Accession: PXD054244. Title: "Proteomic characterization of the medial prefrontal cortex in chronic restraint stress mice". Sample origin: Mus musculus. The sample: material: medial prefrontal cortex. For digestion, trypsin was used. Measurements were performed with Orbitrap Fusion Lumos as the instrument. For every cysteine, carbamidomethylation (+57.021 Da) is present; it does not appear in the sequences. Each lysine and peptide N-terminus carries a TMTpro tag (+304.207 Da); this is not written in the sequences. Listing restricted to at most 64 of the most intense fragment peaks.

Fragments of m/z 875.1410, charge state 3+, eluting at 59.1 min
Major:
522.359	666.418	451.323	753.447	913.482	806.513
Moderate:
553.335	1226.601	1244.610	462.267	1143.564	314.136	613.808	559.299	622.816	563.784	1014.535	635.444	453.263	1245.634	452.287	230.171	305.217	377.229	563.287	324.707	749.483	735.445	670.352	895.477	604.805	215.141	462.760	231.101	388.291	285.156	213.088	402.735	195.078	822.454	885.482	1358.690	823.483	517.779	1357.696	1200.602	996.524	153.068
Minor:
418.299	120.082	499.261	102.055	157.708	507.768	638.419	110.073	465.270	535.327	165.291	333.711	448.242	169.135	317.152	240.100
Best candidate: FTLSCTETLMSELGNIAK
Chance of being right: 0.99
Close rivals: none close
Mods: only the fixed ones
Molecular formula: C102[13C]14H193N23[15N]4O36S2
Explained intensity: 65%
Bond coverage: 14 of 17
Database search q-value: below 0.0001
From protein: Guanine deaminase (Gda, Q9R111)
Taxon: Mus musculus
Order not fixed by the main ion series: M10-L13
Ions assigned:
- 102.055: imm(E)
- 120.082: imm(F)
- 213.088: TE-H2O internal
- 215.141: TL internal
- 231.101: TE internal
- 285.156: LGN internal
- 305.217: tag ion
- 451.323: y1
- 452.287: b1
- 522.359: y2
- 535.327: b2-H2O
- 553.335: b2
- 635.444: y3
- 638.419: a3
- 666.418: b3
- 735.445: b4-H2O
- 749.483: y4
- 753.447: b4
- 806.513: y5
- 885.482: a5
- 895.477: b5-H2O
- 913.482: b5
- 996.524: b6-H2O
- 1014.535: b6
- 1143.564: b7
- 1226.601: b8-H2O
- 1244.610: b8
- 1357.696: b9
- 1358.690: b9 iso1